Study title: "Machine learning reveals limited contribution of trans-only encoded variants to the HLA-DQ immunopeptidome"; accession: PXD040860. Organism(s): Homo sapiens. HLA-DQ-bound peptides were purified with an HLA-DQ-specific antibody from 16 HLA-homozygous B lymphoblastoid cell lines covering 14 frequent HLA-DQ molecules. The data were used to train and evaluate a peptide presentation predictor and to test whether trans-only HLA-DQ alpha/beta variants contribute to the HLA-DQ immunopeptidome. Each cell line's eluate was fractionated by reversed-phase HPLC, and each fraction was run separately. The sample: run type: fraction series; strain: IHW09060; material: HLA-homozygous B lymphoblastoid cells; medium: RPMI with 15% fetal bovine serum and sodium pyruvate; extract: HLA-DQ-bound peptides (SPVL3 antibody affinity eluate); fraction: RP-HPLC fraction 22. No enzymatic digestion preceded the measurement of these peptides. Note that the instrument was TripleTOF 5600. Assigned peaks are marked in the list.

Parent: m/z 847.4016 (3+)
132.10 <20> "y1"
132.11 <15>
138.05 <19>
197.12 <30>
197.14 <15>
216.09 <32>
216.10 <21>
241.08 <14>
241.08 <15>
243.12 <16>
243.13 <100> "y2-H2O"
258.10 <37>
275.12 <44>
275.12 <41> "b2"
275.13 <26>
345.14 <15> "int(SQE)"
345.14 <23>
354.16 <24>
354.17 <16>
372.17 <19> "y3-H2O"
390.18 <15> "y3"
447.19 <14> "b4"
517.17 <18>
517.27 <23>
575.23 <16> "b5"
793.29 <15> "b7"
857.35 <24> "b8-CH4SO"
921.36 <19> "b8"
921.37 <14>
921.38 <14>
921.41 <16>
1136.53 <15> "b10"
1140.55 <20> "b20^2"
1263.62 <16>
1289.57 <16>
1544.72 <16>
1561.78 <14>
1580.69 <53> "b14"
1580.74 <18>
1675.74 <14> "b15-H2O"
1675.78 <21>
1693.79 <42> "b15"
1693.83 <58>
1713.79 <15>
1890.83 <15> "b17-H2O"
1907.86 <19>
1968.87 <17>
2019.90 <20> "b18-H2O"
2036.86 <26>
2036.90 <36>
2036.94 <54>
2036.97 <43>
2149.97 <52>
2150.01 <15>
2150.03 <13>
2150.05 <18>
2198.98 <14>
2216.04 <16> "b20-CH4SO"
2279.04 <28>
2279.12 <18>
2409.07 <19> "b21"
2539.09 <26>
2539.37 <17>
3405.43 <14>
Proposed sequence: HHGDQM[Oxidation]AQKSQSTQISQELEEL (prob. 99%)
Formula: C103H166N32O41S
Calculated mass: 2539.1609 Da
Precursor error: +8.7 ppm
Intensity explained: 34%
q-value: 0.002
Protein: Low affinity immunoglobulin epsilon Fc receptor (FCER2, P06734)
Location: 74-95
Observed mass: 2539.183 Da